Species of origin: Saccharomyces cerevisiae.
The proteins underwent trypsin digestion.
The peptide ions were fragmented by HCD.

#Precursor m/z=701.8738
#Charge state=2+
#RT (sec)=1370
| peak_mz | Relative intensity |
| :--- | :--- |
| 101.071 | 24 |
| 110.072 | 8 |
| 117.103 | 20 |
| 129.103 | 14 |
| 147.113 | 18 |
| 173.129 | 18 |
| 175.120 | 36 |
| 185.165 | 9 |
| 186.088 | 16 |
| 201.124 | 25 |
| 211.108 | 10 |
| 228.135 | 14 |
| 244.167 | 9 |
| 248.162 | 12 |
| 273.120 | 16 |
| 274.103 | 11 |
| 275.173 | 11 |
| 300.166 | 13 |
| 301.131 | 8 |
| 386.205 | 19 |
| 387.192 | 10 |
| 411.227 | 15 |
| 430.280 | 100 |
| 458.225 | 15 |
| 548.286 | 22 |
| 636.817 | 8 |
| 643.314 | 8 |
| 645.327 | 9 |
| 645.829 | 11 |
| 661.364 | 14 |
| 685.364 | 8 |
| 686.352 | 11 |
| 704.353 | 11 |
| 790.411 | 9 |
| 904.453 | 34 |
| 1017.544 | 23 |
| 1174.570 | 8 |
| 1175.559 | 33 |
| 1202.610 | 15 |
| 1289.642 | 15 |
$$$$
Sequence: ISGQINELHYTK
ID confidence: 0.99
Modified residues: none | Theoretical neutral mass: 1401.7252 Da | Mass error: +5.6 ppm | Share of listed intensity explained: 49% | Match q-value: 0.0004 | Neutral mass: 1401.733 Da | Cleavage: one end was not made by the enzyme | Stretches of unproven order: G3-Q4
What each peak is: 147.113 y1, 248.162 y2, 411.227 y3, 548.286 y4, 661.364 y5, 790.411 y6, 904.453 y7, 1017.544 y8, 1202.610 y10, 1289.642 y11, 645.327 y11²⁺, 201.124 b2, 386.205 b4, 129.103 y1-H2O, 387.192 y6-NH3²⁺, 636.817 y11-NH3²⁺, 173.129 a2, 273.120 int SGQ, 101.071 Imm-Q, 110.072 Imm-H, 645.829 y11²⁺+i